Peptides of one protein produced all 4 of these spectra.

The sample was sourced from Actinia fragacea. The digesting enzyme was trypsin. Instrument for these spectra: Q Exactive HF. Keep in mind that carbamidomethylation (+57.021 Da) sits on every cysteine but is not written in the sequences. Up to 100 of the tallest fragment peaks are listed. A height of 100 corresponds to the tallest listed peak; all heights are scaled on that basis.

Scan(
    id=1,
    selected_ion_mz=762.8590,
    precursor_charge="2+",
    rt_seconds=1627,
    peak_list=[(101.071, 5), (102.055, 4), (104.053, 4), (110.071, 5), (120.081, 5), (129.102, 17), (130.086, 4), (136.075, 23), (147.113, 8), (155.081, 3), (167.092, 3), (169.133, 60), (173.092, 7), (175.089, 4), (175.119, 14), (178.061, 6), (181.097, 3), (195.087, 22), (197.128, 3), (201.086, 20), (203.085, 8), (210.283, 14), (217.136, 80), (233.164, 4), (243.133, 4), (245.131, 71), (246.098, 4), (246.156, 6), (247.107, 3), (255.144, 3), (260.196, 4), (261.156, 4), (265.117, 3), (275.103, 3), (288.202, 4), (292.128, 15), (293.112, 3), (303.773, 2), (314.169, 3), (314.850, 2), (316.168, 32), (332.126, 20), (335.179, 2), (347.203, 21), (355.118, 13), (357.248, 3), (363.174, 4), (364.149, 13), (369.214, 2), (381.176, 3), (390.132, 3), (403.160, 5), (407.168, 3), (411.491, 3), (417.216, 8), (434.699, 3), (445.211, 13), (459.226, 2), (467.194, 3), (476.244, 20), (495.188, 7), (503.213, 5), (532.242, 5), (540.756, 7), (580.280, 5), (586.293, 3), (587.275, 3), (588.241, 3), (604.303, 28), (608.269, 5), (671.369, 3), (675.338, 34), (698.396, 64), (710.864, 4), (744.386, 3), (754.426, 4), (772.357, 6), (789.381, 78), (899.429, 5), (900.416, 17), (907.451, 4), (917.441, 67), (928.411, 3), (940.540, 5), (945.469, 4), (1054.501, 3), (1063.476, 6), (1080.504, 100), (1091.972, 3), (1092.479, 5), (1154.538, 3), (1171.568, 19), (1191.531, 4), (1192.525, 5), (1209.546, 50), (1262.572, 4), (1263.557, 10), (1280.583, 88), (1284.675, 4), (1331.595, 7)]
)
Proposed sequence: LMAEYQNAQETAR
How sure: 99%
Peaks accounted for:
ion	m/z
y9	1080.50
y11	1280.58
a2	217.14
y7	789.38
b2	245.13
y8	917.44
y10	1209.55
y6	675.34
b3	316.17
y5	604.30
immonium Y	136.08
y3	347.20
int MAE	332.13
int AE	201.09
y4	476.24
y8-NH3	900.42
int YQ	292.13
y1	175.12
int AEY	364.15
b4	445.21
y11-NH3	1263.56
a4	417.22
int MA	203.09
y9 2+	540.76
int MAEY	495.19
int TA	173.09
y2	246.16
y9-NH3	1063.48
y7-NH3	772.36
y10-NH3	1192.53
y9-NH3 2+	532.24
y8-H2O	899.43
b5	608.27
immonium Q	101.07
a5	580.28
immonium M	104.05
y10-H2O	1191.53
immonium E	102.06
int MA-CO	175.09
y11-H2O	1262.57
int EY-H2O	275.10
y5-NH3	587.28
int EY-CO	265.12
int EY	293.11
y5-H2O	586.29
int TA-H2O	155.08
y8 2+	459.23

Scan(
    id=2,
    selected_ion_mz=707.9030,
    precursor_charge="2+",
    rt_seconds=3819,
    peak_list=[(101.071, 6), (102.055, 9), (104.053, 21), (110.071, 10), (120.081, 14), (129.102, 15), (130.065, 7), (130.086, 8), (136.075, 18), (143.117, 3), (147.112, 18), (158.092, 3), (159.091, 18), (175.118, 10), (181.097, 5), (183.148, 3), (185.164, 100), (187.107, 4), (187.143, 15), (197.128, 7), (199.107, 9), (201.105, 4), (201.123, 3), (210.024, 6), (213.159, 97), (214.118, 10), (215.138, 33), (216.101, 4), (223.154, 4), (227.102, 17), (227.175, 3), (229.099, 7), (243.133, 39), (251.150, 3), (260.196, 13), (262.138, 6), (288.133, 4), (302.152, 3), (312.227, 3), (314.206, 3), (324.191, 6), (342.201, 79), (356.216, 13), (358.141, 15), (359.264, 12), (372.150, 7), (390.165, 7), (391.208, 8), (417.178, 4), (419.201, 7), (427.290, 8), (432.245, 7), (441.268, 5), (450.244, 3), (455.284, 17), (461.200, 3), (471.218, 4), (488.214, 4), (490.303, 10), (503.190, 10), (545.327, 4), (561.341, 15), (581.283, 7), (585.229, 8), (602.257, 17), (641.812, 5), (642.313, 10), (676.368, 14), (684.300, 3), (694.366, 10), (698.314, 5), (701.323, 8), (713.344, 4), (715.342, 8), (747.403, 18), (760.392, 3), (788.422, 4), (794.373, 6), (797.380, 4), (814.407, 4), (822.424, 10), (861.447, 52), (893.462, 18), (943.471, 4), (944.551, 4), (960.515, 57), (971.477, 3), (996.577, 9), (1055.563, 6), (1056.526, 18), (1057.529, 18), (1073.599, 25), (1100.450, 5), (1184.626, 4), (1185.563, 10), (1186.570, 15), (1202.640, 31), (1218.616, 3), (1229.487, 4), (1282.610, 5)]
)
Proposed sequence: VLEIVNADAMVIK
How sure: 99%
Peaks accounted for:
ion	m/z
a2	185.16
b2	213.16
b3	342.20
y9	960.52
y8	861.45
int LE	243.13
int LE-CO	215.14
y11	1202.64
y10	1073.60
immonium M	104.05
b10 M+1	1057.53
y7	747.40
b10	1056.53
y1	147.11
b4	455.28
y5	561.34
y1-H2O	129.10
y6	676.37
y2	260.20
int LEI	356.22
y3	359.26
y4	490.30
int VN	214.12
immonium E	102.06
a4	427.29
y1-NH3	130.09
int NADA	372.15
b3-H2O	324.19
int DAMV	417.18
y11-H2O	1184.63
a3	314.21
int AMV	302.15

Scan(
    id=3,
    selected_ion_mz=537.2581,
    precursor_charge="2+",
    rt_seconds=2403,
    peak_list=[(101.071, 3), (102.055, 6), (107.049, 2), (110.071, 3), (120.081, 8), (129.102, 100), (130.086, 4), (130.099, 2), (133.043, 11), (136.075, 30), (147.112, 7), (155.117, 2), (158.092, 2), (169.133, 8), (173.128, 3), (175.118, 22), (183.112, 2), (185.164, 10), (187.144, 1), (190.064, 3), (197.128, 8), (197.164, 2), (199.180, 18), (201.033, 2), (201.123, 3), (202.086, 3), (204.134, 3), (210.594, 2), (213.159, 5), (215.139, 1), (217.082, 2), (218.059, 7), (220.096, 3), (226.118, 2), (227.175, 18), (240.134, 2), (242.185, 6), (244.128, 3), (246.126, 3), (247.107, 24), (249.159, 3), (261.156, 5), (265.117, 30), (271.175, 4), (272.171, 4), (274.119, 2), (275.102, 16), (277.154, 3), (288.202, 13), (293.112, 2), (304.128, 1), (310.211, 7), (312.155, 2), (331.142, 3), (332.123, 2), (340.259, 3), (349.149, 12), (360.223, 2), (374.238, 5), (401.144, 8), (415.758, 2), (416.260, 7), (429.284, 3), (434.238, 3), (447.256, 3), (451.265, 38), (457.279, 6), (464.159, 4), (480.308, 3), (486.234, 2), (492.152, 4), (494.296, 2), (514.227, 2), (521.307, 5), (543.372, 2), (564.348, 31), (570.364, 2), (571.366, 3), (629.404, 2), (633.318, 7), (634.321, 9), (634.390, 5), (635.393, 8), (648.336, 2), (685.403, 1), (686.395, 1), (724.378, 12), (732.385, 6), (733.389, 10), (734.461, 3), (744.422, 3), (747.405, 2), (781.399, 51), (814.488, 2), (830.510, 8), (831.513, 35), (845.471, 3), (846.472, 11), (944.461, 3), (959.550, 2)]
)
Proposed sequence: EYGCIYLR
How sure: 99%
Peaks accounted for:
ion	m/z
y6	781.40
y3	451.27
y4	564.35
a2	265.12
immonium Y	136.08
y1	175.12
b2-H2O	275.10
y2	288.20
y5	724.38
immonium C(cam)	133.04
a1	102.06
b4-H2O	492.15
y2-NH3	271.18
int GCI	331.14
y7	944.46
y3-NH3	434.24
y1-NH3	158.09
b3-H2O	332.12
b2	293.11

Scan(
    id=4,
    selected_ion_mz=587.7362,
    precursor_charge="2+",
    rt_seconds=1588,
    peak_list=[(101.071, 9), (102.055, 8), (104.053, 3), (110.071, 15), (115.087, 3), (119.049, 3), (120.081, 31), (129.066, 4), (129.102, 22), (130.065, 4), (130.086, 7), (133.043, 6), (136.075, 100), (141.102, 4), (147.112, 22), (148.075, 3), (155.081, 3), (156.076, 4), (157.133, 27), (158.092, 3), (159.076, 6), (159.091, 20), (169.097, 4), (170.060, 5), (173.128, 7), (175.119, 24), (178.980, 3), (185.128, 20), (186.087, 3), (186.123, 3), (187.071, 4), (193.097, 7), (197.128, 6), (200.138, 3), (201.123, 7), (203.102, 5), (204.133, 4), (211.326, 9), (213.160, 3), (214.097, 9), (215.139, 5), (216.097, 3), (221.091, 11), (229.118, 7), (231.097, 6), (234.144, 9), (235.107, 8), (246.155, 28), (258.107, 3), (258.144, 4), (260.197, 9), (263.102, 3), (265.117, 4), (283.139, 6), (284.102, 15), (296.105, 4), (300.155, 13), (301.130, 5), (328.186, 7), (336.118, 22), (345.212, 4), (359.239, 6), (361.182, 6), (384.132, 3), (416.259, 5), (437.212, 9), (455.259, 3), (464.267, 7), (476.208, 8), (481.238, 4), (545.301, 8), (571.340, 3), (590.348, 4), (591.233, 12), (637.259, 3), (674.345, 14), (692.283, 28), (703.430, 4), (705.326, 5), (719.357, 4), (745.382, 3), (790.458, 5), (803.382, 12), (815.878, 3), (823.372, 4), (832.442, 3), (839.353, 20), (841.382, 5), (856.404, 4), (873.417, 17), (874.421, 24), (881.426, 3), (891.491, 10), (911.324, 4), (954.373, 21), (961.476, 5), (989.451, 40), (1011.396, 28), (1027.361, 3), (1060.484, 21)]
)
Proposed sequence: YGDFTDDDAR
How sure: 99%
Peaks accounted for:
ion	m/z
immonium Y	136.08
immonium F	120.08
y9	1011.40
y6	692.28
y2	246.16
y1	175.12
b3	336.12
y8	954.37
y7	839.35
y5	591.23
b2	221.09
y4	476.21
a2	193.10
y3	361.18
y1-NH3	158.09
Apparently also in the isolation window: MDHSIGSIVSK, charge 2, m/z 587.30; its peaks: y1 147.11, y2 234.14, b3 384.13, y6 590.35, y7 703.43, b8 841.38

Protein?
Staphylococcal nuclease domain-containing protein 1 (LOC116289914, A0A6P8HJE2, Actinia tenebrosa).

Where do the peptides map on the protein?
EYGCIYLR (98-105), VLEIVNADAMVIK (335-347), LMAEYQNAQETAR (857-869), YGDFTDDDAR (878-887).

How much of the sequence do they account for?
44 of 894 residues (5%).